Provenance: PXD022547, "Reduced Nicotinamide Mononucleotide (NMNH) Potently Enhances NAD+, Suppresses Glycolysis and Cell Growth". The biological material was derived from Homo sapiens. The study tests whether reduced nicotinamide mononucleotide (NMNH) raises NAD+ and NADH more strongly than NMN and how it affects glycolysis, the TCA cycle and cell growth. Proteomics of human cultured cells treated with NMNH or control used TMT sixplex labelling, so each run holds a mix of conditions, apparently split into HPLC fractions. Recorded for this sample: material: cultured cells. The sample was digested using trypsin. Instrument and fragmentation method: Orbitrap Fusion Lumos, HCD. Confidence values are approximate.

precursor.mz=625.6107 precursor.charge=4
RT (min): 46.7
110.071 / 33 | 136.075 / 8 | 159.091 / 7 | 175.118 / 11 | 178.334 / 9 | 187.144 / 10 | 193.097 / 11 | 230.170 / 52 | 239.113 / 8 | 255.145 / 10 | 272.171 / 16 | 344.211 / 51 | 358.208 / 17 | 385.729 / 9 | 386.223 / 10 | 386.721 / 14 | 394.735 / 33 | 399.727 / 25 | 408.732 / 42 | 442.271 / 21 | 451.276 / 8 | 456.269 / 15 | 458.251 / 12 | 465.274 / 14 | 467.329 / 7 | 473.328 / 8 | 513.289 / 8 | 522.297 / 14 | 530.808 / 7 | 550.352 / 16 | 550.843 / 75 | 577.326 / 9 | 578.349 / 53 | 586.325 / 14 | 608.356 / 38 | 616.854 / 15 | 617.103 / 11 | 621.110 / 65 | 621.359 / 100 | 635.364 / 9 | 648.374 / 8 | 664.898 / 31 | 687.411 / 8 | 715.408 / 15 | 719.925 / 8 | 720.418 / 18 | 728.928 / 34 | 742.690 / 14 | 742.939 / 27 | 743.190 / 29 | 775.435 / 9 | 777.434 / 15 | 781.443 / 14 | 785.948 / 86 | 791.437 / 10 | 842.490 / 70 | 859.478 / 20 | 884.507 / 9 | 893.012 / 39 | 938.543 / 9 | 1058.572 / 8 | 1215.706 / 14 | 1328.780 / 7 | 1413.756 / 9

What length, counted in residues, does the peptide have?
17 residues in total.

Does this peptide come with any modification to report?
Reportable modification: yes; a TMT 6/10/11-plex tag on K3 and a TMT 6/10/11-plex tag on K13.

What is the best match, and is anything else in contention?
GYK(tmt)HTLNQIDSVK(tmt)VWPR, near certain

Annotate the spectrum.
110.071 imm(H); 136.075 imm(Y); 159.091 imm(W); 175.118 y1; 193.097 a2; 230.170 tag ion; 239.113 HT internal; 255.145 y2-NH3; 272.171 y2; 358.208 b4++; 399.727 b5-H2O++; 408.732 b5++; 456.269 b6-H2O++; 458.251 y3; 465.274 b6++; 513.289 b7-H2O++; 522.297 b7++; 550.352 a3; 550.843 y7++; 578.349 b3; 586.325 b8++; 608.356 y8++; 621.110 precursor-H2O++++; 621.359 precursor-NH3++++; 648.374 b13+++; 664.898 y9++; 687.411 a4; 715.408 b4; 719.925 y10-H2O++; 720.418 y10-NH3++; 728.928 y10++; 777.434 y11-NH3++; 785.948 y11++; 842.490 y12++; 884.507 y13-NH3++; 893.012 y13++; 1215.706 y8; 1328.780 y9